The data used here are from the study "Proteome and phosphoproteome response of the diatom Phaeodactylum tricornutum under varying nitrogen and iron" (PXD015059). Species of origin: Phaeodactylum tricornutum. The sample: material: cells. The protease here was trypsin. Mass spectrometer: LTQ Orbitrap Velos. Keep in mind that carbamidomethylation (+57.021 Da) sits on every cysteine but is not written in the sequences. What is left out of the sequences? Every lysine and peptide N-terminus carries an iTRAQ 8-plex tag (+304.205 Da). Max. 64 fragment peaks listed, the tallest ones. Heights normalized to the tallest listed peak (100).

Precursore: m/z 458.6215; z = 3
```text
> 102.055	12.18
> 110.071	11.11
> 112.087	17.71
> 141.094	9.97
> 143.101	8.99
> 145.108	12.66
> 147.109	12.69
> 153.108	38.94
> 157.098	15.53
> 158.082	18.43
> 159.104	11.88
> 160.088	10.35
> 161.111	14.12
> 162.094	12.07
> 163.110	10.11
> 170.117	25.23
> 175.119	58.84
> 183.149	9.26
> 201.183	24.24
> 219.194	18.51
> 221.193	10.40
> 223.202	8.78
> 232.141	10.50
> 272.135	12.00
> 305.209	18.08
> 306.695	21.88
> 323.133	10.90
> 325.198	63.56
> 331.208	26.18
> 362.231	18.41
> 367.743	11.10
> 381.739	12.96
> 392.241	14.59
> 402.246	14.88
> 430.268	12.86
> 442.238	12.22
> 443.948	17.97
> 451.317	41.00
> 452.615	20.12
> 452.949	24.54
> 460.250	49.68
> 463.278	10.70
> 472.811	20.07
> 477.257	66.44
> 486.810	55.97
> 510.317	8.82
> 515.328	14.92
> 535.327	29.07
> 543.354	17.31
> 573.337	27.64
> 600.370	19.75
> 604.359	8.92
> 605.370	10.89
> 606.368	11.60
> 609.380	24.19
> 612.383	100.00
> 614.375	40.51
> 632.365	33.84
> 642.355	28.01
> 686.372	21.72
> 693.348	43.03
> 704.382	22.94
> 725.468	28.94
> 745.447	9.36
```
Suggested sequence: STRLPLLNR
Estimated confidence: 0.99
Other possibilities: n/a
Formula: C53[13C]7H108N19[15N]O16 | Calculated mass: 1372.8457 Da | Error: -2.2 ppm | Bond coverage: 7 of 8 | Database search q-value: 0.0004 | Source protein: Prolyl endopeptidase (PHATRDRAFT_24161, B7GEE0) | Taxon: Phaeodactylum tricornutum
Identified fragments:
mz,ion
112.09,immonium R-17
175.12,y1
272.14,y2-17
306.70,y5^2
325.20,b3^2
381.74,b4^2
392.24,b1
402.25,y3
430.27,b5^2
452.62,parent-18^3
452.95,parent-17^3
486.81,b6^2
515.33,y4
543.35,b7^2
600.37,b8^2
612.38,y5
632.37,b3-17
725.47,y6
745.45,b4-17